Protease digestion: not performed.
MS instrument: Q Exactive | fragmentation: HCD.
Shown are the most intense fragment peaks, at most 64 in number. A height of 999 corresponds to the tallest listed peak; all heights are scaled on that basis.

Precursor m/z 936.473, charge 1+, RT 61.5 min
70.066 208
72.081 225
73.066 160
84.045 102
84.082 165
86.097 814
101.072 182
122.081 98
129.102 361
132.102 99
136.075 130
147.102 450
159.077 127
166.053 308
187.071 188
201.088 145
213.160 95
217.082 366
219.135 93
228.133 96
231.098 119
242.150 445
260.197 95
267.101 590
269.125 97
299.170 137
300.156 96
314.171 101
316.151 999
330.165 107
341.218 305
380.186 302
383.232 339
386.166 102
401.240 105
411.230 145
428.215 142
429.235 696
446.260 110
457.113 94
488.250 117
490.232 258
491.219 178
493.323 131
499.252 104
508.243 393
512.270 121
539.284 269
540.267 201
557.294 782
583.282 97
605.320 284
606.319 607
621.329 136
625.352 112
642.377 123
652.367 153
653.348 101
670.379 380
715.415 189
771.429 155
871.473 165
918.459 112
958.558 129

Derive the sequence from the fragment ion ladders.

Precursor: m/z 936.473; charge: 1+; neutral mass: 935.466 Da.

y series, C-terminal residue first, counted from water plus a proton (19.018):
y1 166.053: +147.035 = M(+15.99)
y2 267.101: +101.048 = T
y3 380.186: +113.085 = L/I
y4 508.243: +128.057 = Q
y5 621.329: +113.086 = L/I
Remaining mass between the last y ion and MH+: 315.14 = unidentified residues

b series, read from the N-terminus, beginning at a proton (1.007):
b2 217.082: +216.075 = tentatively C + L/I, or D + T, or E + S, order unknown
b3 316.151: +99.069 = V
b4 429.235: +113.084 = L/I
b5 557.294: +128.059 = Q
b6 670.379: +113.085 = L/I
b7 771.429: +101.050 = T
The gap from the last b ion to the whole peptide (MH+, less water) is 147.03, which corresponds to M(+15.99)

That gives [216.075]VLQLTM(ox); these steps do not settle the rest. Leu and Ile weigh the same, so both are written L.

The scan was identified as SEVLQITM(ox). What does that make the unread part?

- SE: calculated 216.075, observed 216.075
Peptide mass: 935.463 Da (calculated).

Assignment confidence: 0.99
Ion assignments: {"y1": 166.053, "y2": 267.101, "y3": 380.186, "y4": 508.243, "y5": 621.329, "b2": 217.082, "b3": 316.151, "b4": 429.235, "b5": 557.294, "b6": 670.379, "b7": 771.429, "y4-18": 490.232, "y4-17": 491.219, "b5-18": 539.284, "b5-17": 540.267, "b6-18": 652.367, "b6-17": 653.348, "a4": 401.240, "parent-18": 918.459, "internal-VL": 213.160, "internal-LQ": 242.150, "internal-VLQ": 341.218, "imm. V": 72.081, "imm. E-18": 84.045, "imm. L/I": 86.097, "imm. Q": 101.072}